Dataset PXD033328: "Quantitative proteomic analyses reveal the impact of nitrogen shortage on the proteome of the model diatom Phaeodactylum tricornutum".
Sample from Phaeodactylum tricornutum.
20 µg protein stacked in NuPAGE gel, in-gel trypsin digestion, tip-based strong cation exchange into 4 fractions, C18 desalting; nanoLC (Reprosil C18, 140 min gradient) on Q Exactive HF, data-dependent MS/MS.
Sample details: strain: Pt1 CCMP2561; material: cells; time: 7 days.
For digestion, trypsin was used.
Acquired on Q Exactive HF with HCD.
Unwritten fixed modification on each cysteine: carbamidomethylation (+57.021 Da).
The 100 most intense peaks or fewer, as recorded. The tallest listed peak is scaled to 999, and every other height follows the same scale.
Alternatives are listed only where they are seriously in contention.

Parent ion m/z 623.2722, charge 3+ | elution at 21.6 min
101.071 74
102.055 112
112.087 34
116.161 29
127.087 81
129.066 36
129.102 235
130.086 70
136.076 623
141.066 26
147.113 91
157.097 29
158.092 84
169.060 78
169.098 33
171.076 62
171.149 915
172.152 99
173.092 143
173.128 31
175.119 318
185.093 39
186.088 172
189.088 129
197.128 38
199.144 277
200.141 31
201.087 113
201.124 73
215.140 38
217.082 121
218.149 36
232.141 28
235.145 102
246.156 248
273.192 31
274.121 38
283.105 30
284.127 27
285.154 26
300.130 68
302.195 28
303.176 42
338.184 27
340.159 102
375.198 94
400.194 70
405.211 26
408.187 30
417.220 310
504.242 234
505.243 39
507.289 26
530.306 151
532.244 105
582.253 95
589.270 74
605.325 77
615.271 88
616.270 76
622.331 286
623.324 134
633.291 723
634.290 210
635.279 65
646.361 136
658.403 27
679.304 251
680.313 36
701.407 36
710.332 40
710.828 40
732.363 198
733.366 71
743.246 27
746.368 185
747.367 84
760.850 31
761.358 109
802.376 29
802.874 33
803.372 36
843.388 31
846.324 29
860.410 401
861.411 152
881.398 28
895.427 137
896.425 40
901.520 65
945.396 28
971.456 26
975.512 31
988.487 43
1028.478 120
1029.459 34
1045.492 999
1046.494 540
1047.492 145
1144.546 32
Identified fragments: -
Proposed peptides: none found